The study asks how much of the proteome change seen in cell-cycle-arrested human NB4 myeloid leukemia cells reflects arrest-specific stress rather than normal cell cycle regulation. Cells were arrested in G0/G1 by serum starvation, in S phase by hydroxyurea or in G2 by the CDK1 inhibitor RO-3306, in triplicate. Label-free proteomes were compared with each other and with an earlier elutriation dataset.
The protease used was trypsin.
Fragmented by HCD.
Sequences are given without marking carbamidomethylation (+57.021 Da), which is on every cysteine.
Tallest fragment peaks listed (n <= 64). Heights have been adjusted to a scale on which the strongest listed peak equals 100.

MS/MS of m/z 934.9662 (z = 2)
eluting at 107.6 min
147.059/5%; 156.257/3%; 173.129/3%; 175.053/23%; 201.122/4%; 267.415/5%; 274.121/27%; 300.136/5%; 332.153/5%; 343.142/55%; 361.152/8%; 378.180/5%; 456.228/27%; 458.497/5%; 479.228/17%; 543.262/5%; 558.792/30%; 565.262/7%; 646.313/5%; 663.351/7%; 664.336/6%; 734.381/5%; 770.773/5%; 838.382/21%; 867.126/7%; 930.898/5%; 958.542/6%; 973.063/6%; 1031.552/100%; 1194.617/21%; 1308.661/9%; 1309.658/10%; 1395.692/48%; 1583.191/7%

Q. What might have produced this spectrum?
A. (carb)-MVSISNYPLSAALTCAK
Confidence: 0.99
Alternative assignments: n/a

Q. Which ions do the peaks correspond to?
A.
- y10, 1031.552
- b3-18, 343.142
- y13, 1395.692
- b4-18, 456.228
- b2, 274.121
- b1, 175.053
- y11, 1194.617
- b7, 838.382
- y4, 479.228
- y12 M+1, 1309.658
- y12, 1308.661
- b3, 361.152
- y6, 663.351
- b5-18, 543.262
- y7, 734.381
- y3, 378.180
- a1, 147.059
- y2-17, 201.122

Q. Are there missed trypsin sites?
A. No site was missed.

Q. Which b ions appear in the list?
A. b1, b2, b3 and b7.

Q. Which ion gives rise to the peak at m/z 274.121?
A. At m/z 274.121: b2, corresponding to the first 2 residues (MV), charge 1+.

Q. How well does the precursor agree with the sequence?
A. That is an error of +0.3 ppm, since the calculated m/z is 934.9659.